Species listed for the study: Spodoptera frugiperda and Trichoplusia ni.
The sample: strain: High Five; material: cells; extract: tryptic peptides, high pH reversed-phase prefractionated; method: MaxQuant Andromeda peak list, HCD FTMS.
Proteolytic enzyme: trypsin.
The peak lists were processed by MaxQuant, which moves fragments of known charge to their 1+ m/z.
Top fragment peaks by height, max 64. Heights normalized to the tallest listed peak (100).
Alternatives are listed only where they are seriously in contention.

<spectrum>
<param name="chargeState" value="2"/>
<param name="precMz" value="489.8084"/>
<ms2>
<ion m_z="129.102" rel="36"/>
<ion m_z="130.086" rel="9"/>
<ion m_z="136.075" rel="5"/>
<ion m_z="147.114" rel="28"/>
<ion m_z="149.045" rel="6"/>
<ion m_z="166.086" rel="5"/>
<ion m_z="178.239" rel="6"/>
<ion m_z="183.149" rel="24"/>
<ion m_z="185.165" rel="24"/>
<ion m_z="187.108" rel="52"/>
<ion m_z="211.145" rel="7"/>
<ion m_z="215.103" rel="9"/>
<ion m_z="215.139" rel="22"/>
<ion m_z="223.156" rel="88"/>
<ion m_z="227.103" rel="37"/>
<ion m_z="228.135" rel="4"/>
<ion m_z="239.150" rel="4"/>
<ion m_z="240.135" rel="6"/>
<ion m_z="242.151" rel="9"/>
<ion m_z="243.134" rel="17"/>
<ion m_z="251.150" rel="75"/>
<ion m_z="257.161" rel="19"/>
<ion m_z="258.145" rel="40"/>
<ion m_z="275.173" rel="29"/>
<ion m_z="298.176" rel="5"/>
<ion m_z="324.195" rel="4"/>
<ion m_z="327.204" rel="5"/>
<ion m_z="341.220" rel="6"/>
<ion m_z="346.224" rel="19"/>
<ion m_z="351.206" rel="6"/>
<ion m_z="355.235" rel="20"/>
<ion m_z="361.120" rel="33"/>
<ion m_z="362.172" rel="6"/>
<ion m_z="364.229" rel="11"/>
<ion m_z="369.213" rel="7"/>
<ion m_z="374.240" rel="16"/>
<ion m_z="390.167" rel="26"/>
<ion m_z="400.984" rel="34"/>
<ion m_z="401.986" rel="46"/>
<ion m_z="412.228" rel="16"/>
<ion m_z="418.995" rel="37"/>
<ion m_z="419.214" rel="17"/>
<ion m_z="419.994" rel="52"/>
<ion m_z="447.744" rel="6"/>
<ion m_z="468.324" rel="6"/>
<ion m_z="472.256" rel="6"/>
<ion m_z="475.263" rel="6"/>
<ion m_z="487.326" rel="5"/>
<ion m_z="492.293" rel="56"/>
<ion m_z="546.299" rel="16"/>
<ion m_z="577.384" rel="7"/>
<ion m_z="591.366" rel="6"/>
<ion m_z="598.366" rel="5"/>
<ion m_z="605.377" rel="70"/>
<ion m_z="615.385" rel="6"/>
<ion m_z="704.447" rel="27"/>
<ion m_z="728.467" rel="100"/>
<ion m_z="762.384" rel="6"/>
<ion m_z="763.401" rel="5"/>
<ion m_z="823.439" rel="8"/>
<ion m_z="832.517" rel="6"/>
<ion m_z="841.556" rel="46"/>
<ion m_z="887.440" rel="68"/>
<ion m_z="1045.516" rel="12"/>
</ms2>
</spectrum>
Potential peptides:
  HLLQIVQK	99%
Elemental formula: C45H79N13O11
Bonds covered: 7 of 7
Peaks accounted for:
m/z 129.102: y1-H2O
m/z 130.086: y1-NH3
m/z 147.114: y1
m/z 223.156: a2
m/z 228.135: VQ internal
m/z 242.151: LQ internal
m/z 251.150: b2
m/z 257.161: y2-H2O
m/z 258.145: y2-NH3
m/z 275.173: y2
m/z 341.220: QIV internal
m/z 346.224: b3-H2O
m/z 355.235: LLQ internal
m/z 364.229: b3
m/z 374.240: y3
m/z 475.263: b4-NH3
m/z 487.326: y4
m/z 492.293: b4
m/z 577.384: a5
m/z 598.366: y5-NH3
m/z 605.377: b5
m/z 615.385: y5
m/z 704.447: b6
m/z 728.467: y6
m/z 832.517: b7
m/z 841.556: y7